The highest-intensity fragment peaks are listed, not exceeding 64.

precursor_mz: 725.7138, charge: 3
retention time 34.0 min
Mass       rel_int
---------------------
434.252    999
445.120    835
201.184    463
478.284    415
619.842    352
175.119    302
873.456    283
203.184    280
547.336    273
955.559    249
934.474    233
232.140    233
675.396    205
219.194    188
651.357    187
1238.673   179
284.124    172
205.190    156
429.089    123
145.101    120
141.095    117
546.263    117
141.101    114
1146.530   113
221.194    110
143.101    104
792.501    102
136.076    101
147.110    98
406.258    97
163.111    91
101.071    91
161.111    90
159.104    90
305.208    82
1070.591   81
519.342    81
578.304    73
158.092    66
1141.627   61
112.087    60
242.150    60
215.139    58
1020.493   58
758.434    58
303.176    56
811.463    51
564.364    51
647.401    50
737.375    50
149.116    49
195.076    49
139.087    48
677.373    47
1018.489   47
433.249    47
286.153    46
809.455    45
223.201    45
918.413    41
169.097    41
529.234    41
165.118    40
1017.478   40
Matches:
* [iTRAQ8plex]-ELQM[Oxidation]DPADYGK[iTRAQ8plex]QR [almost certain]
Modifications: an iTRAQ 8-plex tag on the N-terminus, oxidation on M4 and an iTRAQ 8-plex tag on K11
Molecular formula: C79[13C]14H151N25[15N]2O30S
Bond coverage: 10 of 12
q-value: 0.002
Order not fixed by the main ion series: M4-D5, G10-K11
Assignments: [(101.071, "immonium Q"), (112.087, "immonium R-NH3"), (136.076, "immonium Y"), (141.101, "internal-PA-CO"), (158.092, "y1-NH3"), (169.097, "internal-PA"), (175.119, "y1"), (242.150, "internal-LQ"), (284.124, "internal-DPA"), (286.153, "y2-NH3"), (303.176, "y2"), (305.208, "whole tag"), (406.258, "a1"), (434.252, "b1"), (478.284, "y5^2+"), (519.342, "a2"), (547.336, "b2"), (619.842, "y8^2+"), (647.401, "a3"), (675.396, "b3"), (758.434, "b4-CH4SO"), (792.501, "y4"), (873.456, "b5-CH4SO"), (955.559, "y5"), (1017.478, "b6-NH3"), (1018.489, "b6-NH3 isotope"), (1070.591, "y6"), (1141.627, "y7"), (1238.673, "y8")]

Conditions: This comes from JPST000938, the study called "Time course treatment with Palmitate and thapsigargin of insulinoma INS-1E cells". The sample derives from Rattus rattus. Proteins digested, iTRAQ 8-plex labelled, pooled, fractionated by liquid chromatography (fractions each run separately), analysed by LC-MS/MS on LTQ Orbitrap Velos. The sample: material: INS-1E insulinoma cells; strain: INS-1E. Peptides were generated by digestion with trypsin. Instrument = LTQ Orbitrap Velos; fragmentation = HCD.